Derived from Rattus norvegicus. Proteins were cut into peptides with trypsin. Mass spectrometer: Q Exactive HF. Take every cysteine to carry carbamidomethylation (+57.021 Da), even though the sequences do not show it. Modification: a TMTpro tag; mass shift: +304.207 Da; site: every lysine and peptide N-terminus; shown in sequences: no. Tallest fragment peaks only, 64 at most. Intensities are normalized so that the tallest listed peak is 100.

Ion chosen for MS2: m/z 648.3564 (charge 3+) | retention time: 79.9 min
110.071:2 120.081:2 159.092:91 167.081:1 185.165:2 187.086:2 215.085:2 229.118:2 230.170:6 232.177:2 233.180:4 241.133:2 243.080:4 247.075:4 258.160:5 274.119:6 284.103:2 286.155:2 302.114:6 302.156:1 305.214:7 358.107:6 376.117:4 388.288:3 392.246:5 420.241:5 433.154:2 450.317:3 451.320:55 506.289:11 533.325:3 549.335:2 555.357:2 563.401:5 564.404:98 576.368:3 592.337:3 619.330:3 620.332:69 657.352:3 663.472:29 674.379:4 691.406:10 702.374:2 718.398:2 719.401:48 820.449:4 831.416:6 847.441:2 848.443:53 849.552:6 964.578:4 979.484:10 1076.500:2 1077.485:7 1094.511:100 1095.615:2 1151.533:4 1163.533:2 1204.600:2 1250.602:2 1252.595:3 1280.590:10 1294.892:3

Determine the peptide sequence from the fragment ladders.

The precursor's neutral mass is 1942.047 Da, given m/z 648.3564 and charge 3+.

y ions, from the C-terminus, starting at water plus a proton (19.018):
y1 451.320: +432.302 = K(+304.21)
y2 564.404: +113.084 = L/I
y3 663.472: +99.068 = V
y4 849.552: +186.080 = W
y5 964.578: +115.026 = D
y6 1095.615: +131.037 = M
Intact peptide (MH+) less the final y ion: 847.44 = an unread stretch

b series (read from the N-terminus; start 1.007, a proton):
b1 392.246: +391.239 = S with the terminal +304.21
b2 506.289: +114.043 = N
b3 620.332: +114.043 = N
b4 719.401: +99.069 = V
b5 848.443: +129.042 = E
b6 979.484: +131.041 = M
b7 1094.511: +115.027 = D
b8 1280.590: +186.079 = W
Spacing between the final b ion and MH+ minus water: 644.45 = an unread stretch

Match = SNNVEMDWVLK, mass (calc.) = 1942.048 Da. The masses do not tell L from I, so that choice is not read from the ladders.

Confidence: 99%
Fragment assignments: imm W = 159.092, int(VE) = 229.118, int(MD) = 247.075, int(WV-CO) = 258.160, int(DW-CO) = 274.119, int(WV) = 286.155, int(DW) = 302.114, cleaved tag = 305.214, int(EMD-H2O) = 358.107, int(EMD) = 376.117, b1 = 392.246, int(MDW) = 433.154, y1 = 451.320, b2 = 506.289, y2 = 564.404, a3 = 592.337, b3 = 620.332, y3 = 663.472, a4 = 691.406, b4-NH3 = 702.374, b4 = 719.401, a5 = 820.449, b5-NH3 = 831.416, b5 = 848.443, y4 = 849.552, y5 = 964.578, b6 = 979.484, b7-H2O = 1076.500, b7-NH3 = 1077.485, b7 = 1094.511, y6 = 1095.615, a8 = 1252.595, b8 = 1280.590